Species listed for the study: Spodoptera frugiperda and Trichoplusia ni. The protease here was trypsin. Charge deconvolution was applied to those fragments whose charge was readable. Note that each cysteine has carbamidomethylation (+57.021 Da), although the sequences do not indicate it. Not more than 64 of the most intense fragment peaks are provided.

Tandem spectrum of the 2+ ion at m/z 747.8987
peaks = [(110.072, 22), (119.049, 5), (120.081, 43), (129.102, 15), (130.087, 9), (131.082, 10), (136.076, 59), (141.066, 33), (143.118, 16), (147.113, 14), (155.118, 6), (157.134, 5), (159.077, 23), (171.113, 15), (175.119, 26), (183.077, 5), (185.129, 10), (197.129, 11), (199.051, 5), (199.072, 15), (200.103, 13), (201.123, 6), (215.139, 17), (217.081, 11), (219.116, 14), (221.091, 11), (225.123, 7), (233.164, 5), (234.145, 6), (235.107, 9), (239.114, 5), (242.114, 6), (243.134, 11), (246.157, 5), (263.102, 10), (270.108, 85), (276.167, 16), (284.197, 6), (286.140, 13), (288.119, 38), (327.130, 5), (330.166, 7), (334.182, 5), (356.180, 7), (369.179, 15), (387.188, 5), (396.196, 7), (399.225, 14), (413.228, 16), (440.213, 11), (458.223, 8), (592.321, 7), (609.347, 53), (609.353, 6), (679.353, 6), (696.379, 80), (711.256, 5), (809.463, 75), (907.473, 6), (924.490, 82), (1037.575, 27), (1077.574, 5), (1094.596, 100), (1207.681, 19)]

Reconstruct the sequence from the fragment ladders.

The neutral mass is 1493.783 Da for the 2+ precursor at m/z 747.8987.

y-ion ladder, read starting at the C-terminus, from H2O plus a proton (19.018):
y1 175.119: +156.101 = R
y2 276.167: +101.048 = T
y3 413.228: +137.061 = H
y5 609.347: +196.119 = a gap that may be P + V (this step gives no order)
y6 696.379: +87.032 = S
y7 809.463: +113.084 = L/I
y8 924.490: +115.027 = D
y9 1037.575: +113.085 = L/I
y10 1094.596: +57.021 = G
y11 1207.681: +113.085 = L/I
MH+ - last y ion: 287.11 = a gap that may be T + W (this step gives no order)

Start at 1.007 (a proton) and follow the b series from the N-terminus:
b2 159.077: +158.070 = a gap that may be A + S, or G + T (this step gives no order)
b3 288.119: +129.042 = E
b5 458.223: +170.104 = a gap that may be A + V, or G + L/I (this step gives no order)

Combined: {158.070}ELGLDLS{196.119}HTR. These steps give only the mass of each gap. Each L may be isoleucine.

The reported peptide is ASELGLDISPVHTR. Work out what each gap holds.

AS weighs 158.069, for the gap of 158.070.
PV weighs 196.121, for the gap of 196.119.
The whole peptide comes to 1493.784 Da, against 1493.783 measured.

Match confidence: 0.99
Labelled peaks: 175.119 -> y1; 276.167 -> y2; 413.228 -> y3; 609.347 -> y5; 696.379 -> y6; 809.463 -> y7; 924.490 -> y8; 1037.575 -> y9; 1094.596 -> y10; 1207.681 -> y11; 159.077 -> b2; 288.119 -> b3; 458.223 -> b5; 396.196 -> y3-17; 592.321 -> y5-17; 679.353 -> y6-17; 1077.574 -> y10-17; 141.066 -> b2-18; 270.108 -> b3-18; 440.213 -> b5-18; 131.082 -> a2; 143.118 -> internal-LG-28; 171.113 -> internal-LG; 197.129 -> internal-PV; 199.072 -> internal-SE-18; 201.123 -> internal-IS; 215.139 -> internal-EL-28; 217.081 -> internal-SE; 225.123 -> internal-EL-18; 239.114 -> internal-HT; 243.134 -> internal-EL; 284.197 -> internal-LGL; 286.140 -> internal-GLD; 330.166 -> internal-SEL; 387.188 -> internal-SELG; 399.225 -> internal-LGLD; 110.072 -> imm H